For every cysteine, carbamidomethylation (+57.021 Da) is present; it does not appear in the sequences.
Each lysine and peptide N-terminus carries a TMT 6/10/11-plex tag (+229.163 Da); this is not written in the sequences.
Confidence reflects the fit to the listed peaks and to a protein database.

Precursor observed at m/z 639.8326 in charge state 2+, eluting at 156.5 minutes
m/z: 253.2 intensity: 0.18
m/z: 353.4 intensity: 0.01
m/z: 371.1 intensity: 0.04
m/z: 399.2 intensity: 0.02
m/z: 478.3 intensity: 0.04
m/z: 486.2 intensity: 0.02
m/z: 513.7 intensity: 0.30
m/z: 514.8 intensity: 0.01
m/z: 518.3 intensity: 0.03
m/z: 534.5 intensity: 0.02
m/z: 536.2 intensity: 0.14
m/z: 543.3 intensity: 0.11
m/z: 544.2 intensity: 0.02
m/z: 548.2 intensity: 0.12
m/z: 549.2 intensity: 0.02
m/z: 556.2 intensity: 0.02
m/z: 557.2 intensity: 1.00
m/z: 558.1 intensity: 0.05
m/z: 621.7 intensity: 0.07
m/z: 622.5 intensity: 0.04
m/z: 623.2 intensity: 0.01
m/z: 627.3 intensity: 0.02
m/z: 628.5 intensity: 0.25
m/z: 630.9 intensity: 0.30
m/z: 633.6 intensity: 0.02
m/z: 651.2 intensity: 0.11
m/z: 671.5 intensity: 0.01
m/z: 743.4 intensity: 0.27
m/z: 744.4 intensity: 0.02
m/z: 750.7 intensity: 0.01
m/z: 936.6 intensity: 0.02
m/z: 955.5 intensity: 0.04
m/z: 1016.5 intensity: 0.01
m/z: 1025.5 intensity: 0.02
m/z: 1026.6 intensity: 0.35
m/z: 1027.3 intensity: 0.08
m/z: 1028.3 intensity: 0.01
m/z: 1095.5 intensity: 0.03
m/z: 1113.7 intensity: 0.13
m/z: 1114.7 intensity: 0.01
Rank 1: LWVDPDASF
Est. probability: 0.99
PTMs: only the fixed ones
Explained intensity: 47%
Bond coverage: 5 of 8
Termini: one end was not made by the enzyme
Order taken from the database: L1-V3, P5-D6
Peak annotations:
y2: 253.2
y5-H2O: 518.3
y5: 536.2
b3: 628.5
precursor-H2O++: 630.9
y6: 651.2
b4: 743.4
b4 isotope: 744.4
b6: 955.5
b7: 1026.6
b8-H2O: 1095.5
b8: 1113.7
b8 isotope: 1114.7

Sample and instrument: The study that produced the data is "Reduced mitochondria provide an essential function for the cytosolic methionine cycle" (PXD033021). Sampled organism(s): Paratrimastix pyriformis. Sample details: material: cells; tmt channels: differential centrifugation subcellular fractions (LOPIT). The digest was prepared with trypsin. Spectra were acquired by CID fragmentation; the instrument was Orbitrap Fusion. Fragment m/z values are accurate only to about 0.5.